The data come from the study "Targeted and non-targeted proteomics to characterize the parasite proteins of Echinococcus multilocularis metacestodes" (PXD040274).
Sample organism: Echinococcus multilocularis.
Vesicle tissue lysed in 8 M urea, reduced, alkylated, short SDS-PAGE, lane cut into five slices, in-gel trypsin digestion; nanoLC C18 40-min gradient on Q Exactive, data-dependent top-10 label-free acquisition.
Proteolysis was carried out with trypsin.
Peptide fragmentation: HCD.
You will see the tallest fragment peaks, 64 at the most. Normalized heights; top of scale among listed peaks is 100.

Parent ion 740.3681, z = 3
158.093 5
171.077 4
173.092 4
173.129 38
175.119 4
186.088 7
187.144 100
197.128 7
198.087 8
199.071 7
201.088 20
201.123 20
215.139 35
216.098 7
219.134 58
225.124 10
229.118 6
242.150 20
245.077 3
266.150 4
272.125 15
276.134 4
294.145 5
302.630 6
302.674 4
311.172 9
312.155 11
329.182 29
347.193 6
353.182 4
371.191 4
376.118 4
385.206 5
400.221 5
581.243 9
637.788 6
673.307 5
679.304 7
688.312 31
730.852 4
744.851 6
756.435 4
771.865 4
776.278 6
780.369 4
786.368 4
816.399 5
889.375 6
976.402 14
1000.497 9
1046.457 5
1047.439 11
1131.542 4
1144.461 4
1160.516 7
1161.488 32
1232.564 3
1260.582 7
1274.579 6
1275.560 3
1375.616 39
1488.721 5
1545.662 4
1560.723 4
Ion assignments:
y2 +SI: 219.134
y3 +Q: 347.193
b2 +TL: 215.139
b3 +N: 329.182
b4 +A: 400.221
b7 +SLR: 756.435
b9 +ED: 1000.497
b10 +M: 1131.542
b11 +E: 1260.582
b12 +D: 1375.616
b12(2+): 688.312
b13 +I: 1488.721
b13(2+): 744.851
b14(2+) +A: 780.369
y2-18: 201.123
b2-18: 197.128
b3-18: 311.172
b3-17: 312.155
b12-18(2+): 679.304
b14-17(2+): 771.865
a2: 187.144
int(NA-28): 158.093
int(AE-28): 173.092
int(NA): 186.088
int(QS-18): 198.087
int(AE): 201.088
int(QS): 216.098
int(DI): 229.118
int(LQ): 242.150
int(ED): 245.077
int(AAE): 272.125
int(ELQ-18): 353.182
int(ELQ): 371.191
int(EDM): 376.118
int(IAAE): 385.206
Shortlist:
- TLNASLREDMEDIAAELQSI [0.99]
Mods: none | Chemical formula: C92H155N25O36S | Monoisotopic mass: 2218.0787 Da | Mass error: +1.7 ppm | Bonds covered: 12 of 19 | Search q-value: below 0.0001 | Source protein: Tropomyosin 2 (tpm2, B8ZWJ6) | Precursor neutral mass: 2218.082 Da | Stretches of unproven order: T1-L2, S5-R7, E8-D9, A15-L17, S19-I20